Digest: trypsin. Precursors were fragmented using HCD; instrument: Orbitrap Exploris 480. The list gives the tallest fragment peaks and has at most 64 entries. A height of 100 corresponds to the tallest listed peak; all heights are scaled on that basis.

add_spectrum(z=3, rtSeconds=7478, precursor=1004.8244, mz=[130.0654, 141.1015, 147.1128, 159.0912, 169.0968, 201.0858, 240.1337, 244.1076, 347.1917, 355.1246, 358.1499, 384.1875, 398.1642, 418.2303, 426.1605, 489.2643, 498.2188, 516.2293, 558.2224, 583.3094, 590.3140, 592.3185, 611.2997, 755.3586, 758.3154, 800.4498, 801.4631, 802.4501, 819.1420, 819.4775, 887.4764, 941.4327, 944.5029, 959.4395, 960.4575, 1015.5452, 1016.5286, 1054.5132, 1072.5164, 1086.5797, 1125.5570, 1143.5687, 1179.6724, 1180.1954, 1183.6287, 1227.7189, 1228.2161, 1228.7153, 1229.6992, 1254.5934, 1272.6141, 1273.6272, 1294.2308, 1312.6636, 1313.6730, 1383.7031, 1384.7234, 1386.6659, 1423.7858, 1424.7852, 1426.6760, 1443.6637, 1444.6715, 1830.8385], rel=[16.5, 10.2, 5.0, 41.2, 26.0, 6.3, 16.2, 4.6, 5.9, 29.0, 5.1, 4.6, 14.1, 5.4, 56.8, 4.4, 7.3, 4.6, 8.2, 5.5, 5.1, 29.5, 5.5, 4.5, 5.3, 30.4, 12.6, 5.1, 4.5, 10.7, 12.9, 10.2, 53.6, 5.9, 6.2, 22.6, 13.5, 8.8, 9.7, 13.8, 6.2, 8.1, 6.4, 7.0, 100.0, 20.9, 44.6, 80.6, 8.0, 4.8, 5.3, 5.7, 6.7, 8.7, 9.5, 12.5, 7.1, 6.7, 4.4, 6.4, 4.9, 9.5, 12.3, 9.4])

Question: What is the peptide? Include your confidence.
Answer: LGTEDLGSWLAENGWAEPAAGSPLTAAAEK
Probability: 0.99

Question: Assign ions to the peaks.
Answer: 1183.6287 is y13; 944.5029 is y10; 159.0912 is immonium W; 800.4498 is y8; 592.3185 is y13++; 169.0968 is int. PA; 1015.5452 is y11; 240.1337 is int. PAA; 1086.5797 is y12; 887.4764 is y9; 1383.7031 is y15; 1444.6715 is b14 M+1; 141.1015 is int. PA-CO; 941.4327 is b9-H2O; 1072.5164 is b10; 1313.6730 is y14 M+1; 1443.6637 is b14; 1054.5132 is b10-H2O; 1312.6636 is y14; 1143.5687 is b11; 498.2188 is b5-H2O; 1386.6659 is b13; 201.0858 is int. AE; 1125.5570 is b11-H2O; 347.1917 is y3; 959.4395 is b9; 1273.6272 is b12 M+1; 583.3094 is y13-H2O++; 611.2997 is b6-H2O; 418.2303 is y4; 1272.6141 is b12; 358.1499 is int. NGW; 590.3140 is y6; 147.1128 is y1; 1254.5934 is b12-H2O; 384.1875 is int. PAAGS; 516.2293 is b5; 244.1076 is int. GW; 755.3586 is b8-H2O; 489.2643 is y5